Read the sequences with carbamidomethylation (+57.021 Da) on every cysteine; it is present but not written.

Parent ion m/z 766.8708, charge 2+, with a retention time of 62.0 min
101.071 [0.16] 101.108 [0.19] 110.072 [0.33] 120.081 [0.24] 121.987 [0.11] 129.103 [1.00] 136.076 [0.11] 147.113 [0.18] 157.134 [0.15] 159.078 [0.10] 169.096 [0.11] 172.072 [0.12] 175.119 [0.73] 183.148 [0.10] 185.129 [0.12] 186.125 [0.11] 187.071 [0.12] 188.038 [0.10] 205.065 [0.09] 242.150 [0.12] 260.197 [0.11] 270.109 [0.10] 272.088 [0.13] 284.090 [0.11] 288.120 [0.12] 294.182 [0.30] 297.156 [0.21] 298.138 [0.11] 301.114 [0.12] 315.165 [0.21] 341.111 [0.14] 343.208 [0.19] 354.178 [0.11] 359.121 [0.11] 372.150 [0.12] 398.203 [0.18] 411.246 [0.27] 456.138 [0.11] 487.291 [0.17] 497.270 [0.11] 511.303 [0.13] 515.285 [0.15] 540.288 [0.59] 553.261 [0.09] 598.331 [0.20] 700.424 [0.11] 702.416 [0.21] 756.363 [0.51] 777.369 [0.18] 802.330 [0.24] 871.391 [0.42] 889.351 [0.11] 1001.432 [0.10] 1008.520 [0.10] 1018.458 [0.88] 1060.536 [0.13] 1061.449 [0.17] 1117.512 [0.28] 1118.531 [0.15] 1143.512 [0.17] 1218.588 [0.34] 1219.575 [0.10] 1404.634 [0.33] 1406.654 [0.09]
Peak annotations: {"101.108": "a1", "110.072": "immonium H", "120.081": "immonium F", "159.078": "GE-CO internal", "169.096": "b2-NH3", "175.119": "y1", "186.125": "b2", "187.071": "GE internal", "270.109": "GET-H2O internal", "288.120": "GET internal", "297.156": "b3-H2O", "298.138": "b3-NH3", "315.165": "b3", "398.203": "b4-H2O", "411.246": "y3", "487.291": "a5", "497.270": "b5-H2O", "515.285": "b5", "540.288": "y4", "756.363": "y6", "777.369": "b7", "871.391": "y7", "1001.432": "y8-NH3", "1018.458": "y8", "1117.512": "y9", "1218.588": "y10", "1404.634": "y12"}
Call: KGETVFDTDEHVR (confident)
Elemental formula: C65H101N19O24
Calculated monoisotopic mass: 1531.7267 Da
Intensity explained: 55%
Bond coverage: 10 of 12
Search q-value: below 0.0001
Source protein: Acetyl-CoA C-acyltransferase (L490_3211, A0ABR4R9I9)
Protein positions: 208-220
Species: Bordetella bronchiseptica

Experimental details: The sample is from Bordetella bronchiseptica. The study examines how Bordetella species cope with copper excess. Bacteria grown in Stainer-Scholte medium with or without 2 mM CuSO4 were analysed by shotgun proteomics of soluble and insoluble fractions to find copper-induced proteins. Recorded for this sample: material: cells; medium: Stainer-Scholte medium. Peptides were generated by digestion with trypsin. Acquisition instrument: Q Exactive.